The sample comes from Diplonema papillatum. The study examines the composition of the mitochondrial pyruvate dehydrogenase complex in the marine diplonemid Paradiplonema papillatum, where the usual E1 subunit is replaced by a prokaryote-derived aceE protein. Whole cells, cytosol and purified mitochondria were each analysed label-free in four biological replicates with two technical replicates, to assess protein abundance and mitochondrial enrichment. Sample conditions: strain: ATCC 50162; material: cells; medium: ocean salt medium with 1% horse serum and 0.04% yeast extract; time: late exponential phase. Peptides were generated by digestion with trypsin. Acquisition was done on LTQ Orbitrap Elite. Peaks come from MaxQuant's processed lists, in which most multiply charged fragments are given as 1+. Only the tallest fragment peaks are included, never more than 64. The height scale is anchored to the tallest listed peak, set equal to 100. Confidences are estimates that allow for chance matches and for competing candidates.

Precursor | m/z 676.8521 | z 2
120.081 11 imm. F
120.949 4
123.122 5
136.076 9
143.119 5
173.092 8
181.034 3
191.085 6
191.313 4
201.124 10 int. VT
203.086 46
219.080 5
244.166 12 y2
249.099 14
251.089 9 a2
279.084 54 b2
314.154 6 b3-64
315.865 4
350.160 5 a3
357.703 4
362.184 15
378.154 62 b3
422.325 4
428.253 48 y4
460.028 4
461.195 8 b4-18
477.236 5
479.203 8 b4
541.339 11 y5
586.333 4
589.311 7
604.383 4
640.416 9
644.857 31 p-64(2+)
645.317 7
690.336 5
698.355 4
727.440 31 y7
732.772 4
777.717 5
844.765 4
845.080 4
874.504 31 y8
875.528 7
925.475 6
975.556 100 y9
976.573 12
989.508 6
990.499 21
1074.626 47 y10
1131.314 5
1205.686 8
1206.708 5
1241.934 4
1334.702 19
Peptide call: M(+15.99)MVTFSVIPSPK
Probability correct: 0.70
Runners-up: MM(+15.99)VTFSVIPSPK - 0.30
Same sequence; the site is what is uncertain.
Observed mass: 1351.690 Da